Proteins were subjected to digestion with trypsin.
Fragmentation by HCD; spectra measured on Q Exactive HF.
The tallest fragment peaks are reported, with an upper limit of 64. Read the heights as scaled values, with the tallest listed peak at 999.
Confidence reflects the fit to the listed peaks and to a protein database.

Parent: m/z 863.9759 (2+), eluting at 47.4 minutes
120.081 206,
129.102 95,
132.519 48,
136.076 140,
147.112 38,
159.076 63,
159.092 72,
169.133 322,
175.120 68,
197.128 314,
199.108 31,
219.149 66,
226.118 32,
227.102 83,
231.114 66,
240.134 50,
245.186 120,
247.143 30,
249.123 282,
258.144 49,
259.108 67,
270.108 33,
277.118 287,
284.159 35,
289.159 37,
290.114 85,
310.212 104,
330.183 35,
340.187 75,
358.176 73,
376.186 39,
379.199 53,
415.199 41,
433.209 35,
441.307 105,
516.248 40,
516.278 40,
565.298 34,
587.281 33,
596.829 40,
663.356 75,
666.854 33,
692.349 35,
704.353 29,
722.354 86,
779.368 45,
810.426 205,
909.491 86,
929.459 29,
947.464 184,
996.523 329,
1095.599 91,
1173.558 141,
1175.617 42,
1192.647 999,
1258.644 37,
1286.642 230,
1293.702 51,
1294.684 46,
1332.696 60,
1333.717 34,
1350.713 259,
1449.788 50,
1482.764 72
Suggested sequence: KTFDMVGPAPELPVIL
Confidence: 99%
Modified residues: none
Elemental formula: C81H131N17O22S
Theoretical neutral mass: 1725.9375 Da
Error: -0.2 ppm
Intensity explained: 27%
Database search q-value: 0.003
Observed mass: 1725.937 Da
Specificity: one end was not made by the enzyme
Stretches of unproven order: K1-F3, D4-V6, P8-A9, P10-E11
Identified fragments: 1350.713: y13 | 1286.642: b12 | 120.081: immonium F | 947.464: b9 | 1173.558: b11 | 245.186: y2 | 441.307: y4 | 310.212: internal LPV | 722.354: b6 | 340.187: internal PEL | 1482.764: b14 | 779.368: b7 | 1258.644: a12 | 692.349: b13^2 | 587.281: b11^2 | 226.118: internal GPA | 929.459: b9-H2O